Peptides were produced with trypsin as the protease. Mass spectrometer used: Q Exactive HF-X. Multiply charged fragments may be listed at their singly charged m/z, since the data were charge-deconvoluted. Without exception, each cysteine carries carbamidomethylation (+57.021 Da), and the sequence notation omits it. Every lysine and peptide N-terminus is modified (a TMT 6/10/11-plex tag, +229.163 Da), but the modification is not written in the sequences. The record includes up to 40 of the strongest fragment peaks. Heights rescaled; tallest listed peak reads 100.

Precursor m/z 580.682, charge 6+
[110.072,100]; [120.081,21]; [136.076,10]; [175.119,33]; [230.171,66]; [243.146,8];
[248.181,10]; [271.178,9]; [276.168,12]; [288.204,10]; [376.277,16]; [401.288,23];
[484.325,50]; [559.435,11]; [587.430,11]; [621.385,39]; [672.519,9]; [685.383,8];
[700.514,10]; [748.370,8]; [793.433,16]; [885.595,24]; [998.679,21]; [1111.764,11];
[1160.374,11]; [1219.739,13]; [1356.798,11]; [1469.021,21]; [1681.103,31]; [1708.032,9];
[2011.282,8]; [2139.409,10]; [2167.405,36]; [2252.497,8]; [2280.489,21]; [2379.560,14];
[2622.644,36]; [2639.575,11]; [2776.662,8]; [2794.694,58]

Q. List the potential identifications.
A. KIANLLKPDKEIVQDGDHM[+15.9949]IIR
Reliability: very high, 99%
Not ruled out: none

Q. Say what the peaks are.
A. 175.119 (y(1)), 288.204 (y(2)), 401.288 (y(3)), 685.383 (y(5)), 587.430 (b(1)), 700.514 (b(2)), 885.595 (b(4)), 998.679 (b(5)), 1111.764 (b(6)), 1469.021 (b(7)), 1681.103 (b(9)), 2167.405 (b(11)), 2280.489 (b(12)), 2379.560 (b(13)), 2622.644 (b(15)), 2794.694 (b(17)), 271.178 (y(2)-NH3), 484.325 (y(4)-CH4SO), 621.385 (y(5)-CH4SO), 793.433 (y(7)-CH4SO), 2776.662 (b(17)-H2O), 559.435 (a(1)), 672.519 (a(2)), 2139.409 (a(11)), 2252.497 (a(12)), 110.072 (imm. H), 230.171 (tag ion)